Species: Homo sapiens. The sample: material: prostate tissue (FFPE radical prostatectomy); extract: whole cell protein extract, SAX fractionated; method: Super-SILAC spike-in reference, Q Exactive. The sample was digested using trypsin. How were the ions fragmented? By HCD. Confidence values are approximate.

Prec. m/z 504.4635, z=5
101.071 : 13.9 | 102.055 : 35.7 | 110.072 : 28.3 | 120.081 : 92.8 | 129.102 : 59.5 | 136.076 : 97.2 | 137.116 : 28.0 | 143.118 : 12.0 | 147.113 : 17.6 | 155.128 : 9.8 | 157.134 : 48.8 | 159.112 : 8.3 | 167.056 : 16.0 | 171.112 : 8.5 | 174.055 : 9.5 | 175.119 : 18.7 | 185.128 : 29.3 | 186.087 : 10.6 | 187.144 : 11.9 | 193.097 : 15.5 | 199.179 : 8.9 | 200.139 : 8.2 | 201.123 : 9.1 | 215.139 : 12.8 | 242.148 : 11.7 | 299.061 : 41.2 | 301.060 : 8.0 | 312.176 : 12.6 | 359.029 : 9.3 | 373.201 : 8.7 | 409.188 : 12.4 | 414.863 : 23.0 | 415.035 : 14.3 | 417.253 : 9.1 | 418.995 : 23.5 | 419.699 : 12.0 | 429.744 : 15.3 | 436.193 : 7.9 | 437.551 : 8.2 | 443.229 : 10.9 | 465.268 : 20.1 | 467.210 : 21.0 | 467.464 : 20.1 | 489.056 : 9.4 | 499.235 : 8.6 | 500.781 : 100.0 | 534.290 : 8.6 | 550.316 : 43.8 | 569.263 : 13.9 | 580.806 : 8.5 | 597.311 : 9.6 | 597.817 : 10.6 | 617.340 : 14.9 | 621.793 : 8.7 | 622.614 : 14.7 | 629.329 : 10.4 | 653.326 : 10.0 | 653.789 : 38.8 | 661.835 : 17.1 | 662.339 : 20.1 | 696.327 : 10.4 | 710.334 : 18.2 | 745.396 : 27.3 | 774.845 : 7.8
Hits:
- KSTDHPKYSDM(ox)IVAAIQAEKNR | 90%
Mods: oxidation on M11; Elemental formula: C107H176N32O36S; Error: +6.6 ppm; Source protein: Histone H1.0 (H1-0, P07305); Protein's organism: Homo sapiens; Precursor neutral mass: 2517.281 Da; Stretches of unproven order: K1-H5, P6-M11, A18-E19, K20-N21
Fragment matches: y(1) (175.119), y(3) (417.253), y(5) (617.340), y(6) (745.396), y(6)++ (373.201), y(7)++ (429.744), y(8)++ (465.268), y(9)++ (500.781), y(10)++ (550.316), b(5) (569.263), b(11)++ (653.789), b(11)+++ (436.193), b(12)++ (710.334), int VAA (242.148), int AEKN (443.229), Q immonium (101.071), E immonium (102.055), H immonium (110.072), Y immonium (136.076)